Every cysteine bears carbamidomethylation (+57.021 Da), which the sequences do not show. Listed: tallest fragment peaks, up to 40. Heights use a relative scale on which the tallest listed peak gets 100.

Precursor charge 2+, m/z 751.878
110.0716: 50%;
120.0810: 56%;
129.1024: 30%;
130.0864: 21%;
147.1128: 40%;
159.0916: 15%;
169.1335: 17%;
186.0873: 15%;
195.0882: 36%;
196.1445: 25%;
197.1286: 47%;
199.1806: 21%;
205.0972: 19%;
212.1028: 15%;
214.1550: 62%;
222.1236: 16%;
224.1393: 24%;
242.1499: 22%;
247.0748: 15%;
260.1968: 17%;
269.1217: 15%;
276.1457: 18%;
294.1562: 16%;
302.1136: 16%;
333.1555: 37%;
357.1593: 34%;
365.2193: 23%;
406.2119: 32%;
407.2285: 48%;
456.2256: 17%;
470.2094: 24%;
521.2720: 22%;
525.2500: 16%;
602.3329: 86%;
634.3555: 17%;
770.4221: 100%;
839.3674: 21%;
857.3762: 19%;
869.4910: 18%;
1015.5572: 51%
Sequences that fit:
1. FGQWDVPAPVCVK (99%)
Modifications: only the fixed ones
Elemental formula: C70H103N17O18S
Bonds covered: 7 of 12
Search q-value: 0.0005
Measured neutral mass: 1501.741 Da
Residues whose order the peaks leave open: F1-G2, W4-D5, P7-A8, P9-V10, C11-V12
Peak annotations: 120.08 (imm F); 129.10 (y1-H2O); 130.09 (y1-NH3); 147.11 (y1); 159.09 (imm W); 205.10 (b2); 333.16 (b3); 357.16 (int. PVC); 365.22 (int. VPAP); 406.21 (y3); 456.23 (int. PVCV); 525.25 (int. PAPVC); 602.33 (y5); 770.42 (y7); 869.49 (y8)

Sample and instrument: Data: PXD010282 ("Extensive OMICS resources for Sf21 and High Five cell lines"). Organisms in this study: Spodoptera frugiperda and Trichoplusia ni. Sample conditions: strain: Sf21; material: cells; extract: tryptic peptides, high pH reversed-phase prefractionated; method: MaxQuant Andromeda peak list, HCD FTMS. Enzyme: trypsin. The peak lists were processed by MaxQuant, which moves fragments of known charge to their 1+ m/z.